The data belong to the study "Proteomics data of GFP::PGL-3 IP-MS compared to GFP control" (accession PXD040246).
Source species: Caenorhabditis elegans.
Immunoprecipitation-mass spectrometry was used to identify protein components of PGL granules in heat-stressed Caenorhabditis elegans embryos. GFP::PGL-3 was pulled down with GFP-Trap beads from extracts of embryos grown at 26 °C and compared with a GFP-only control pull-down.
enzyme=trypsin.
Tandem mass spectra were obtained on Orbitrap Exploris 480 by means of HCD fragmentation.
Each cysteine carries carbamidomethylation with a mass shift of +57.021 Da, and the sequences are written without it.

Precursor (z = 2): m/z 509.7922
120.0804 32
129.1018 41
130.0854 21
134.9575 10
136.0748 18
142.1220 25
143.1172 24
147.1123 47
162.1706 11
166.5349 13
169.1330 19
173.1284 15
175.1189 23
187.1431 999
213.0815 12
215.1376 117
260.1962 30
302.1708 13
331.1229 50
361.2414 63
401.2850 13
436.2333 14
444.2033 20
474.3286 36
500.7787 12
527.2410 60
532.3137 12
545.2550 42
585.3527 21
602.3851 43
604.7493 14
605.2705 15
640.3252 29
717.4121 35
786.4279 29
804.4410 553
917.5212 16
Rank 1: TISDQLTIK, 0.99
PTMs: none | Theoretical neutral mass: 1017.5706 Da | Precursor error: -0.8 ppm | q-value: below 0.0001 | Protein: IST1 homolog (istr-1, G5ECX8) | Organism: Caenorhabditis elegans | Precursor neutral mass: 1017.570 Da | Residues whose order the peaks leave open: none
Fragment matches: y(1)-H2O (129.10) | y(1)-NH3 (130.09) | y(1) (147.11) | a(2) (187.14) | b(2) (215.14) | y(2) (260.20) | b(3) (302.17) | int SDQ (331.12) | y(3) (361.24) | y(4) (474.33) | p-H2O²⁺ (500.78) | b(5)-H2O (527.24) | b(5) (545.26) | y(5)-NH3 (585.35) | y(5) (602.39) | b(6)-H2O (640.33) | y(6) (717.41) | y(7)-H2O (786.43) | y(7) (804.44) | y(8) (917.52)